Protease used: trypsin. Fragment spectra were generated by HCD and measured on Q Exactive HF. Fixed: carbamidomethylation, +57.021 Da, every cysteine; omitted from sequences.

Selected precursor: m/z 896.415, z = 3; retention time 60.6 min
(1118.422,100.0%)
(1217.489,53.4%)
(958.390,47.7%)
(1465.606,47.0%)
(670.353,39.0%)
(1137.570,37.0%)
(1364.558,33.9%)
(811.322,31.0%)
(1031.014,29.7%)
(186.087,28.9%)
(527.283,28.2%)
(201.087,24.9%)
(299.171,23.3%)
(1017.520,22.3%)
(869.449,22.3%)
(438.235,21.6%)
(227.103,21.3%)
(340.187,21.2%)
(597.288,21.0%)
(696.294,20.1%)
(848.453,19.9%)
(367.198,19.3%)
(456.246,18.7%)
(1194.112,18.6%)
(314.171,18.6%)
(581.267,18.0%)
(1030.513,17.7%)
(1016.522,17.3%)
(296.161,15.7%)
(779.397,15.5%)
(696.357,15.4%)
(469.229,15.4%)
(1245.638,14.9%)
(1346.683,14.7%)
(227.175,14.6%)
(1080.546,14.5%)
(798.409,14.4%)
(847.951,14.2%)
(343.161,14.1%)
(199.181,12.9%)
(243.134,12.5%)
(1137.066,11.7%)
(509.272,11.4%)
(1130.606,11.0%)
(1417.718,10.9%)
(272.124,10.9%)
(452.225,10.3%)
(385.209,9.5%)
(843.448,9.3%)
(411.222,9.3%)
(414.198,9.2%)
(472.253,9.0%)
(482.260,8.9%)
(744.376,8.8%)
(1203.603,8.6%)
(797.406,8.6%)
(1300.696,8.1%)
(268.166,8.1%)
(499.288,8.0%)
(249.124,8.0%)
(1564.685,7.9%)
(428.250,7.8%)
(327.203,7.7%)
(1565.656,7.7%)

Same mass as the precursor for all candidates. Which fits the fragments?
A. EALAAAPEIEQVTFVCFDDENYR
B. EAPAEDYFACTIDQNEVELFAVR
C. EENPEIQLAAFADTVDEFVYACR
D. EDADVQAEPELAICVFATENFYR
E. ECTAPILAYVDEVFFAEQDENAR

A

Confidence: 99%
Labelled peaks: b2 201.087 | int(PE) 227.103 | int(EI) 243.134 | int(TF) 249.124 | b3-H2O 296.161 | b3 314.171 | int(ALAA) 327.203 | int(PEI) 340.187 | b4-H2O 367.198 | b4 385.209 | int(APEI) 411.222 | a5 428.250 | b5-H2O 438.235 | y3 452.225 | b5 456.246 | int(PEIE) 469.229 | a6 499.288 | b6-H2O 509.272 | b6 527.283 | y4 581.267 | int(PEIEQ) 597.288 | y5 696.294 | int(PEIEQV) 696.357 | y6 811.322 | b9-H2O 848.453 | y7 958.390 | y8 1118.422 | y9 1217.489 | y10 1364.558 | y11 1465.606 | y12 1564.685